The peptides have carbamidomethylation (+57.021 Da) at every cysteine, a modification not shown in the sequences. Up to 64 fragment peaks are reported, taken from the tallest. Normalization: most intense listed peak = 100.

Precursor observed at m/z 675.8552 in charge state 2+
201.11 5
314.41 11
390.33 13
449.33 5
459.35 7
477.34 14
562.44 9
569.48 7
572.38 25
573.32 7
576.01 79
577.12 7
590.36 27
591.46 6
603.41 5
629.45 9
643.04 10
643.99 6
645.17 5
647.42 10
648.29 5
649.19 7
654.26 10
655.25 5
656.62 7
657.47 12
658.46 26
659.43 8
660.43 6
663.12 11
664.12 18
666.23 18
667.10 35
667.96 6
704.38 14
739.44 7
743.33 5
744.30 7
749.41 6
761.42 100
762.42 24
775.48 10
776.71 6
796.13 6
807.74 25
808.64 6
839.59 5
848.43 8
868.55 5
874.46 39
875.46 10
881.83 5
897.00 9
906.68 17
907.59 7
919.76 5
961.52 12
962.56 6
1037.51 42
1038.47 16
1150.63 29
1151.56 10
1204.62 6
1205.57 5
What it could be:
1. TVIYLGQWNEK, probability 99%
Mods: none | Molecular formula: C63H95N15O18 | Precursor error: -1.6 ppm | Matched intensity: 67% | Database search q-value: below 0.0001 | Measured neutral mass: 1349.696 Da | Stretches of unproven order: T1-V2, N9-E10
What each peak is:
201.11 → b2
314.41 → b3
390.33 → y3
449.33 → a4
459.35 → b4-H2O
477.34 → b4
562.44 → a5
572.38 → b5-H2O
573.32 → b5-H2O isotope
576.01 → y9++
590.36 → b5
591.46 → b5 isotope
629.45 → b6-H2O
647.42 → b6
648.29 → b6 isotope
667.10 → p-H2O++
704.38 → y5
743.33 → y6-H2O
744.30 → y6-NH3
761.42 → y6
762.42 → y6 isotope
775.48 → b7
874.46 → y7
875.46 → y7 isotope
961.52 → b8
962.56 → b8 isotope
1037.51 → y8
1038.47 → y8 isotope
1150.63 → y9
1151.56 → y9 isotope
1204.62 → b10
1205.57 → b10 isotope

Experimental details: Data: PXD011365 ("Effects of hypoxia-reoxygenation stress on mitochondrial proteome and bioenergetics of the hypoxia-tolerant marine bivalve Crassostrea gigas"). Origin (species): Magallana gigas. Digestion protease: trypsin. Fragment m/z values are accurate only to about 0.5.